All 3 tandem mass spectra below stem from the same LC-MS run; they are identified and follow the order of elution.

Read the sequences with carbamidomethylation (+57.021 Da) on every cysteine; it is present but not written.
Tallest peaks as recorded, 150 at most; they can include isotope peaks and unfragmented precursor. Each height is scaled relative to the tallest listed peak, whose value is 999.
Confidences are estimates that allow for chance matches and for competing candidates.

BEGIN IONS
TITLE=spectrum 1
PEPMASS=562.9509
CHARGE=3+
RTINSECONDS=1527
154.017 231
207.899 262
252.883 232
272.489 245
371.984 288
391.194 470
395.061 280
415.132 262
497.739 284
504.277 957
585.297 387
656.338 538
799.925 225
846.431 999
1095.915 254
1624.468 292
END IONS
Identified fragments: y3 = 391.194, y4 = 504.277, b5 = 585.297, b6 = 656.338, y8 = 846.431
Match: RIAEN[Deamidated]AGQN[Deamidated]GAVISER
Match confidence: fairly confident, 85%
Taxon: Synechocystis sp.

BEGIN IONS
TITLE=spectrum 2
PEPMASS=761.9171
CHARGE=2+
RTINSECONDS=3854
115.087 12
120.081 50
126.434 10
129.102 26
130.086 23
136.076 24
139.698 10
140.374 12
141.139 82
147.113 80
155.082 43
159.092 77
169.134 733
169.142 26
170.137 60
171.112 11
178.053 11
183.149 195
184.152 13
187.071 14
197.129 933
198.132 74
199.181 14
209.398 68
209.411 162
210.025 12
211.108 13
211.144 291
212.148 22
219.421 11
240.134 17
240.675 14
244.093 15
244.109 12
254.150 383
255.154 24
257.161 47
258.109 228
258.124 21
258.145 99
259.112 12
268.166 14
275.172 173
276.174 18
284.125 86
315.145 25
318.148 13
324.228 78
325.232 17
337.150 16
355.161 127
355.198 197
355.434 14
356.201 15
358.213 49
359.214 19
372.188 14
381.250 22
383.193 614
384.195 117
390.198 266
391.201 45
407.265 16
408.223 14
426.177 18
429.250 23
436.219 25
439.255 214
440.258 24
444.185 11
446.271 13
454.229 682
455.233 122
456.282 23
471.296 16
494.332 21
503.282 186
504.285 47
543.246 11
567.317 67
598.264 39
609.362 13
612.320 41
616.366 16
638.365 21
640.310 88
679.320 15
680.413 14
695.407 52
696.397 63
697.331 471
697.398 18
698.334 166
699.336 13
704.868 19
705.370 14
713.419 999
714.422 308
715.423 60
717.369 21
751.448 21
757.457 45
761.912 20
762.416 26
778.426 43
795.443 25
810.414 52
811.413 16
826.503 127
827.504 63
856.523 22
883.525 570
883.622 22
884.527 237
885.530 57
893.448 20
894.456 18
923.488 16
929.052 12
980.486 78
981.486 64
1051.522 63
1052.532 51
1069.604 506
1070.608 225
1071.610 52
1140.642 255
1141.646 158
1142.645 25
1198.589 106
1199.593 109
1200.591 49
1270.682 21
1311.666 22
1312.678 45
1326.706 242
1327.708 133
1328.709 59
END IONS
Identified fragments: y1-H2O = 129.102, y1-NH3 = 130.086, y1 = 147.113, imm(W) = 159.092, a2 = 169.134, a2 isotope = 170.137, internal GL = 171.112, internal LP-CO = 183.149, internal LP-CO isotope = 184.152, internal GE = 187.071, b2 = 197.129, b2 isotope = 198.132, internal LP = 211.144, internal LP isotope = 212.148, internal DQ = 244.093, internal WG = 244.109, b3 = 254.150, b3 isotope = 255.154, y2-H2O = 257.161, internal AGE = 258.109, internal AW = 258.124, y2-NH3 = 258.145, internal AGE isotope = 259.112, internal GLP = 268.166, y2 = 275.172, y2 isotope = 276.174, internal AWG = 315.145, internal LPL = 324.228, internal LPL isotope = 325.232, a4 = 355.198, a4 isotope = 356.201, y3-H2O = 372.188, internal GLPL = 381.250, b4 = 383.193, b4 isotope = 384.195, y3 = 390.198, y3 isotope = 391.201, b5-H2O = 436.219, internal PLID = 439.255, internal PLID isotope = 440.258, internal GEAW = 444.185, b5 = 454.229, b5 isotope = 455.233, y4 = 503.282, y4 isotope = 504.285, internal PLIDQ = 567.317, y5 = 616.366, b6 = 640.310, b7-H2O = 679.320, y6-H2O = 695.407, y6-NH3 = 696.397, b7 = 697.331, y6-NH3 isotope = 697.398, b7 isotope = 698.334, b7 2nd isotope = 699.336, y6 = 713.419, y6 isotope = 714.422, y6 2nd isotope = 715.423, precursor++ = 761.912, precursor++ isotope = 762.416, b8 = 810.414, b8 isotope = 811.413, y7 = 826.503, y7 isotope = 827.504, y8 = 883.525, y8 isotope = 884.527, y8 2nd isotope = 885.530, y9 = 1069.604, y9 isotope = 1070.608, y9 2nd isotope = 1071.610, y10 = 1140.642, y10 isotope = 1141.646, y10 2nd isotope = 1142.645, y12 = 1326.706, y12 isotope = 1327.708, y12 2nd isotope = 1328.709
Match: [Delta:H(2)C(2)]-VAGEAWGLPLIDQK
Match confidence: fairly confident, 90%
Taxon: Synechocystis sp.

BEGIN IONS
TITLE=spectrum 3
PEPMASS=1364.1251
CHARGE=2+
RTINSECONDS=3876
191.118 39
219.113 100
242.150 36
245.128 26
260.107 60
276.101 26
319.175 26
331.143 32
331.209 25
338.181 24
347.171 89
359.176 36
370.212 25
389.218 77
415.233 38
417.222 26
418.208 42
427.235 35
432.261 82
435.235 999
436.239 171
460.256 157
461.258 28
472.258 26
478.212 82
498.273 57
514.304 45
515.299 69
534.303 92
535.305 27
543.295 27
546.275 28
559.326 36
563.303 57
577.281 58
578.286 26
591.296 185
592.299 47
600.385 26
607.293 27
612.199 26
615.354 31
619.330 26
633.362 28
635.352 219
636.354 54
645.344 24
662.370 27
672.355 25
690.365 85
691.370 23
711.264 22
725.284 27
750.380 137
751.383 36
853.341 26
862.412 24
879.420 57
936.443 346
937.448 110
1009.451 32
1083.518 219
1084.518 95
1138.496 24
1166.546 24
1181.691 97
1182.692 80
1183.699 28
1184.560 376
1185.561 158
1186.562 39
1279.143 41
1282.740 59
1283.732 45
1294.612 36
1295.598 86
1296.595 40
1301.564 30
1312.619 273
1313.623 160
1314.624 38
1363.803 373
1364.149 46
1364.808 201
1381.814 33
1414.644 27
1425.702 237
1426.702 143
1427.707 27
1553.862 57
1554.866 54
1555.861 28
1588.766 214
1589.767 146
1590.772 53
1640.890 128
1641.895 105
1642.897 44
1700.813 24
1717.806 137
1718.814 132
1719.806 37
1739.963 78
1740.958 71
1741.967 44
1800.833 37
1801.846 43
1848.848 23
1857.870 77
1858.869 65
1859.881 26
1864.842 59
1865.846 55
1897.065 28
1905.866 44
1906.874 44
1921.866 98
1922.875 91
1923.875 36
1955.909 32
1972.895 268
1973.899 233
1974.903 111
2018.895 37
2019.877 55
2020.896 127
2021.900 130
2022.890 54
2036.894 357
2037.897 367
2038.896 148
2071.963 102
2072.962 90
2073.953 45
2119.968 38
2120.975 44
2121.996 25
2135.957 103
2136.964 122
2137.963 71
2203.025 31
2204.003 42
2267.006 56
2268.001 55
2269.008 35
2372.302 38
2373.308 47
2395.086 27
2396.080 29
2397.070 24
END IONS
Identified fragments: a2 = 191.118, b2 = 219.113, internal LQ = 242.150, internal GAM = 260.107, y2 = 338.181, internal GAMV = 359.176, b4 = 389.218, y3-H2O = 417.222, y3-NH3 = 418.208, a5 = 432.261, y3 = 435.235, y3 isotope = 436.239, b5 = 460.256, b5 isotope = 461.258, y4 = 534.303, y4 isotope = 535.305, a6 = 563.303, b6 = 591.296, b6 isotope = 592.299, y5 = 635.352, y5 isotope = 636.354, a7 = 662.370, b7-H2O = 672.355, b7 = 690.365, b7 isotope = 691.370, y6 = 750.380, y6 isotope = 751.383, b9 = 862.412, y7 = 879.420, y8 = 936.443, y8 isotope = 937.448, b10 = 1009.451, y9 = 1083.518, y9 isotope = 1084.518, b11 = 1138.496, y10-H2O = 1166.546, y10 = 1184.560, y10 isotope = 1185.561, y10 2nd isotope = 1186.562, y11-H2O = 1294.612, y11-NH3 = 1295.598, y11-NH3 isotope = 1296.595, b12 = 1301.564, y11 = 1312.619, y11 isotope = 1313.623, y11 2nd isotope = 1314.624, b13 = 1414.644, y12 = 1425.702, y12 isotope = 1426.702, y12 2nd isotope = 1427.707, y13 = 1588.766, y13 isotope = 1589.767, y13 2nd isotope = 1590.772, y14 = 1717.806, y14 isotope = 1718.814, y14 2nd isotope = 1719.806, y16-CH4SO = 1857.870, y16-CH4SO isotope = 1858.869, y16-CH4SO 2nd isotope = 1859.881, y15 = 1864.842, y15 isotope = 1865.846, y16 = 1921.866, y16 isotope = 1922.875, y16 2nd isotope = 1923.875, y17-CH4SO = 1972.895, y17-CH4SO isotope = 1973.899, y17-CH4SO 2nd isotope = 1974.903, y17-H2O = 2018.895, y17-NH3 = 2019.877, y17-NH3 isotope = 2020.896, y17-NH3 2nd isotope = 2021.900, y17-NH3 3rd isotope = 2022.890, y17 = 2036.894, y17 isotope = 2037.897, y17 2nd isotope = 2038.896, y18-CH4SO = 2071.963, y18-CH4SO isotope = 2072.962, y18-CH4SO 2nd isotope = 2073.953, y18 = 2135.957, y18 isotope = 2136.964, y18 2nd isotope = 2137.963, y19 = 2267.006, y19 isotope = 2268.001, y19 2nd isotope = 2269.008
Match: AFIGAMVN[Deamidated]GM[Oxidation]EYLQTFGEDTVPYR with an M+1 precursor
Match confidence: fairly confident, 90%
Taxon: Synechocystis sp.

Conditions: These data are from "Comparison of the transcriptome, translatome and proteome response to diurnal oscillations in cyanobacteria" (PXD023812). The origin of the sample is Synechocystis sp. PCC 6803 substr. GT-I. The study asks why oscillating transcription under day-night cycles does not translate into oscillating protein levels in cyanobacteria. Synechocystis sp. PCC 6803 was grown in a turbidostat photobioreactor under an artificial sinusoidal day-night light regime and sampled at five diurnal time points in duplicate. The runs are the shotgun proteomics layer of a transcriptome, translatome and proteome comparison. Sample conditions: strain: PCC 6803 substrain GT-I; material: cells; medium: BG-11; setting: turbidostat photobioreactor, artificial day-night light regime, 7% CO2. Digestion enzyme: trypsin. Tandem mass spectra were obtained on Q Exactive HF by means of HCD fragmentation.